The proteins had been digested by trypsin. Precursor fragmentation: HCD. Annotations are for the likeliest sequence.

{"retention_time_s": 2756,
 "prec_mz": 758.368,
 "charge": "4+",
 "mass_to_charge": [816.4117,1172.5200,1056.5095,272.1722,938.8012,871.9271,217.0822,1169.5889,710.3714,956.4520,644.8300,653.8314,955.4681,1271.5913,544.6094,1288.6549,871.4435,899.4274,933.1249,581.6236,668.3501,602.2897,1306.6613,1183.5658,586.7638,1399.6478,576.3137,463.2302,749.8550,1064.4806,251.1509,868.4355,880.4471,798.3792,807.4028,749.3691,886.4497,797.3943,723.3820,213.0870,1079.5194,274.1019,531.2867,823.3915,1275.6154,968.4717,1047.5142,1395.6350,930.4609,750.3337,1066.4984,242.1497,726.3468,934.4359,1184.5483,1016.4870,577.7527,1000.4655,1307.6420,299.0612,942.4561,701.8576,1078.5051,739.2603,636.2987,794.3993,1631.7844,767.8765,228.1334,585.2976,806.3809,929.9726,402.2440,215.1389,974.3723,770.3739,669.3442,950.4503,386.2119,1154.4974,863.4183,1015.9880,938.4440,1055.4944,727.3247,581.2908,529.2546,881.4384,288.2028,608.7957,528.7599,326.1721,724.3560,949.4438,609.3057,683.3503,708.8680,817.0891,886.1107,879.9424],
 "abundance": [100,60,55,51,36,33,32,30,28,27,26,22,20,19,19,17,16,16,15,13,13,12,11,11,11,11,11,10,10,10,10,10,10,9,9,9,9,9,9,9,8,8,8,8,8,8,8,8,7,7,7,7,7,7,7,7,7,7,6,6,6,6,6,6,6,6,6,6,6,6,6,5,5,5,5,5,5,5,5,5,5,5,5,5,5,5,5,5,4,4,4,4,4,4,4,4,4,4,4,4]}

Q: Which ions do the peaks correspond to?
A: 288.2028 (y2), 402.2440 (y3), 531.2867 (y4), 668.3501 (y5), 797.3943 (y6), 868.4355 (y7), 955.4681 (y8), 1056.5095 (y9), 528.7599 (y9(2+)), 1169.5889 (y10), 585.2976 (y10(2+)), 1306.6613 (y11), 653.8314 (y11(2+)), 710.3714 (y12(2+)), 767.8765 (y13(2+)), 1631.7844 (y14), 816.4117 (y14(2+)), 544.6094 (y14(3+)), 880.4471 (y15(2+)), 929.9726 (y16(2+)), 1015.9880 (y18(2+)), 886.1107 (y24(3+)), 938.8012 (y26(3+)), 217.0822 (b2), 274.1019 (b3), 602.2897 (b6), 770.3739 (b8), 899.4274 (b9), 1000.4655 (b10), 529.2546 (b11(2+)), 1172.5200 (b12), 586.7638 (b12(2+)), 1271.5913 (b13), 636.2987 (b13(2+)), 1399.6478 (b14), 806.3809 (b16(2+)), 938.4440 (y8-NH3), 1288.6549 (y11-H2O), 644.8300 (y11-H2O(2+)), 701.8576 (y12-NH3(2+)), 807.4028 (y14-H2O(2+)), 871.4435 (y15-H2O(2+)), 871.9271 (y15-NH3(2+)), 1154.4974 (b12-H2O), 577.7527 (b12-H2O(2+)), 213.0870 (PD internal), 215.1389 (LT internal), 228.1334 (VQ internal), 251.1509 (IH internal), 326.1721 (PDI internal), 463.2302 (PDIH internal), 576.3137 (PDIHL internal), 886.4497 (y24(3+)+i), 1016.4870 (y18(2+)+i)

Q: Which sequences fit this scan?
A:
1. SEGTARPAETGDVQPDIHLTSAEHENLR [0.99]

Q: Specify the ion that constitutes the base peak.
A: Assignment for m/z 816.4117: y14(2+), i.e. the last 14 residues (PDIHLTSAEHENLR), charge 2+.

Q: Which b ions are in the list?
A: b2, b3, b6, b8, b9, b10, b11, b12, b13, b14 and b16.